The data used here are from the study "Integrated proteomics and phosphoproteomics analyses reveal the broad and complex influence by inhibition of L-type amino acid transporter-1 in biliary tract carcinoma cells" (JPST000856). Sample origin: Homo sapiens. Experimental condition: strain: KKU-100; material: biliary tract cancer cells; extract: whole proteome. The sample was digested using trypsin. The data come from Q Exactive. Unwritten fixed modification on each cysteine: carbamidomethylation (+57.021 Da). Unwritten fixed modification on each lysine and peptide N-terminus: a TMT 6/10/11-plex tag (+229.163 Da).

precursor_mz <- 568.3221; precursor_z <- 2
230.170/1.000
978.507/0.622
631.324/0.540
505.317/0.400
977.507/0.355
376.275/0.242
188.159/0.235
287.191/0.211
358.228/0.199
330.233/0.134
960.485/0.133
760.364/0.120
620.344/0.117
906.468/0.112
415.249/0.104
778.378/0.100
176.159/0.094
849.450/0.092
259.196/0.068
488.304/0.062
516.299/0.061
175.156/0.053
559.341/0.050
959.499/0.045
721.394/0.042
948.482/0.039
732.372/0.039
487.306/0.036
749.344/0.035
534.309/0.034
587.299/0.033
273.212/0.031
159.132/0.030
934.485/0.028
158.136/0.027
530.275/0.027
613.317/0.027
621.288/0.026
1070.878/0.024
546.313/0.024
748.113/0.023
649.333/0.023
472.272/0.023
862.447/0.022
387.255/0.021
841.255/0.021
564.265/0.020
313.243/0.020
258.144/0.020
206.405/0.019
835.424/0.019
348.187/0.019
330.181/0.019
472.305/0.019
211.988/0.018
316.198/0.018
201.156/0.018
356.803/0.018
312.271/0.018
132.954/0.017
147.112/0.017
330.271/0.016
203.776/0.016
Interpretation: GAGTDEK - confident
Modifications: only the fixed ones; Elemental formula: C42[13C]8H84N10[15N]2O17; Explained intensity: 58%; Bonds covered: 6 of 6; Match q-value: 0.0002; Protein: Annexin A6 (ANXA6, P08133); Precursor neutral mass: 1134.630 Da
What each peak is:
intact tag: 230.170
a1: 259.196
b1: 287.191
a2: 330.233
b2: 358.228
y1: 376.275
a3: 387.255
b3: 415.249
y2-H2O: 487.306
a4: 488.304
y2: 505.317
b4: 516.299
b5-H2O: 613.317
y3: 620.344
b5: 631.324
y4: 721.394
a6: 732.372
b6: 760.364
y6: 849.450